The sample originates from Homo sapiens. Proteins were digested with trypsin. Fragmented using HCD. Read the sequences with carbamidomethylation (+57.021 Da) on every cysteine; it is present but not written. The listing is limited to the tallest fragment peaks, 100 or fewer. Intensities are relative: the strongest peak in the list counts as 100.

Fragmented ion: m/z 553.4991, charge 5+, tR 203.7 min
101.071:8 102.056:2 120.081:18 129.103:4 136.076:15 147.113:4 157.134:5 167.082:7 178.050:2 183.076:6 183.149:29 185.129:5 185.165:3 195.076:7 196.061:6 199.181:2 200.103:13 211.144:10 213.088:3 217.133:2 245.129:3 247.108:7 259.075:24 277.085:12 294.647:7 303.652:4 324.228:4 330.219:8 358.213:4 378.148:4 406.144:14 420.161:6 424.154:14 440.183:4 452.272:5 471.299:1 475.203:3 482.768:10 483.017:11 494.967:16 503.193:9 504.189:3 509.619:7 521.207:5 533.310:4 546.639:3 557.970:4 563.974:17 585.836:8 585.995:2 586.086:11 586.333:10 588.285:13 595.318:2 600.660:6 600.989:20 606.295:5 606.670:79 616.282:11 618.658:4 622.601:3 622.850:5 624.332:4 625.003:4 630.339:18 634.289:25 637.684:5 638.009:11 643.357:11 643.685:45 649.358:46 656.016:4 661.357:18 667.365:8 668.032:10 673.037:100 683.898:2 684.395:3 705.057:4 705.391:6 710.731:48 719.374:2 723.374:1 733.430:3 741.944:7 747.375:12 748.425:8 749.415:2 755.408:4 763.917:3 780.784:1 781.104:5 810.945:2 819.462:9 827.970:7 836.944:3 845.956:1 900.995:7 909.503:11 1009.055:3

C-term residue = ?
Lysine, i.e. K.

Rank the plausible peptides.
EM[+15.9949]FPIIAQYGDVLVRNLRREAEK - 99%

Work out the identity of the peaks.
147.113 y1 | 586.333 y9²⁺ | 741.944 y12²⁺ | 494.967 y12³⁺ | 533.310 y13³⁺ | 827.970 y14²⁺ | 909.503 y15²⁺ | 606.670 y15³⁺ | 649.358 y16³⁺ | 1009.055 y17²⁺ | 673.037 y17³⁺ | 710.731 y18³⁺ | 748.425 y19³⁺ | 780.784 y20³⁺ | 277.085 b2 | 424.154 b3 | 521.207 b4 | 634.289 b5 | 747.375 b6 | 129.103 y1-H2O | 683.898 y11-NH3²⁺ | 733.430 y12-NH3²⁺ | 819.462 y14-NH3²⁺ | 900.995 y15-NH3²⁺ | 213.088 b2-CH4SO | 259.075 b2-H2O | 406.144 b3-H2O | 503.193 b4-H2O | 616.282 b5-H2O | 102.056 a1 | 606.295 a5 | 157.134 IA-CO internal | 183.149 PI-CO internal | 185.129 IA internal | 200.103 AQ internal | 211.144 PI internal | 217.133 FP-CO internal | 245.129 FP internal | 324.228 PII internal | 358.213 FPI internal | 471.299 FPII internal | 101.071 Imm-Q | 120.081 Imm-F | 136.076 Imm-Y

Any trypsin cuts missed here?
Yes; the enzyme missed 3, after R15, R18 and R19.

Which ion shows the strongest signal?
mz=673.037; ion=y17³⁺; description=the last 17 residues (AQYGDVLVRNLRREAEK), charge 3+

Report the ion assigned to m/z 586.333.
The ion y9²⁺ gives the peak at m/z 586.333; it corresponds to the last 9 residues (RNLRREAEK), charge 2+.

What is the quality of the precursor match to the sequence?
m/z (calc) = 553.4980; error = +1.9 ppm.